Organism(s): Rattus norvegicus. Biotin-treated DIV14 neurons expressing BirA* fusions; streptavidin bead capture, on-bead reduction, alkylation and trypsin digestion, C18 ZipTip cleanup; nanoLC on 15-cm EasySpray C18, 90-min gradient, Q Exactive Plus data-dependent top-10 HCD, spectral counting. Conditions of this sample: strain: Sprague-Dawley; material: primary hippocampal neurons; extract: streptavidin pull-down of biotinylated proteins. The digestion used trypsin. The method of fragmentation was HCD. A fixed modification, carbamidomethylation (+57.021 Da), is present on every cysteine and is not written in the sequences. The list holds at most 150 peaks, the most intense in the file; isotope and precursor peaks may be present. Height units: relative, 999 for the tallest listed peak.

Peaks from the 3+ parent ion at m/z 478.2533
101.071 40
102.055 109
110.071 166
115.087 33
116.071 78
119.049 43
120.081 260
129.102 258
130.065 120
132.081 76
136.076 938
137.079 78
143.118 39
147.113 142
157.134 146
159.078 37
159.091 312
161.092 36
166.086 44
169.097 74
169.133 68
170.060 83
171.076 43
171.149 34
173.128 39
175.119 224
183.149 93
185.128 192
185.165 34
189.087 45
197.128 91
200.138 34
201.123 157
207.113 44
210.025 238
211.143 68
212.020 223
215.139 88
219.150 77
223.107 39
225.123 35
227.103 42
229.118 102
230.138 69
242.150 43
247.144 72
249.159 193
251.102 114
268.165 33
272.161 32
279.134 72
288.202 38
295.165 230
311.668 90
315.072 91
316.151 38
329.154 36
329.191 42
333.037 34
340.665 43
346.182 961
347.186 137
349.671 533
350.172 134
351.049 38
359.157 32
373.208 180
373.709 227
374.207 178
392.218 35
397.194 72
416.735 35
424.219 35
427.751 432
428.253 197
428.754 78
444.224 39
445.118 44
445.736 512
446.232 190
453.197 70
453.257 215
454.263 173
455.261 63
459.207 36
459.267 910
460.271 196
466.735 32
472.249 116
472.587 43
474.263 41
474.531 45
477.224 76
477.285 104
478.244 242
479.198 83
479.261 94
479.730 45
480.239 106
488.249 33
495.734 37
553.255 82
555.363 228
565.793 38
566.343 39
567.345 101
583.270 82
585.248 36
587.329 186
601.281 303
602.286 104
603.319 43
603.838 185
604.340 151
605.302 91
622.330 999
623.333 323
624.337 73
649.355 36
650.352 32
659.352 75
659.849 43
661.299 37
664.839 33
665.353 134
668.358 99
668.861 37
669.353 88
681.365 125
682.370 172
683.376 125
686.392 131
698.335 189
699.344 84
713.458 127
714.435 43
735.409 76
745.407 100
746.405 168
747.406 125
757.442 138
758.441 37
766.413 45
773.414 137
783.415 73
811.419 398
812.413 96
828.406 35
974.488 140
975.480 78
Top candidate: LKDDEPLYIGNR - 0.99
PTMs: none | Formula: C63H101N17O21 | Calculated mass: 1431.7358 Da | Precursor error: +1.6 ppm | Explained intensity: 39% | Cleavages seen: 6 of 11 | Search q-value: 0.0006 | Protein match: Neurofascin (Nfasc, P97685) | Specificity: one end was not made by the enzyme
Fragment assignments:
- 622.330: y(5)
- 346.182: y(3)
- 136.076: Y immonium
- 459.267: y(4)
- 349.671: b(6)++
- 811.419: b(7)
- 623.333: y(5) 13C
- 601.281: b(5)
- 175.119: y(1)
- 460.271: y(4) 13C
- 698.335: b(6)
- 374.207: internal-PLY
- 974.488: b(8)
- 347.186: y(3) 13C
- 350.172: b(6)++ 13C
- 472.249: p-H2O+++
- 102.055: E immonium
- 602.286: b(5) 13C
- 605.302: y(5)-NH3
- 311.668: y(5)++
- 699.344: b(6) 13C
- 583.270: b(5)-H2O
- 137.079: Y immonium 13C
- 735.409: y(6)
- 624.337: y(5) 13C2
- 230.138: y(4)++
- 472.587: p-H2O+++ 13C
- 340.665: b(6)-H2O++
- 329.154: y(3)-NH3
- 416.735: y(7)++
- 359.157: internal-KDD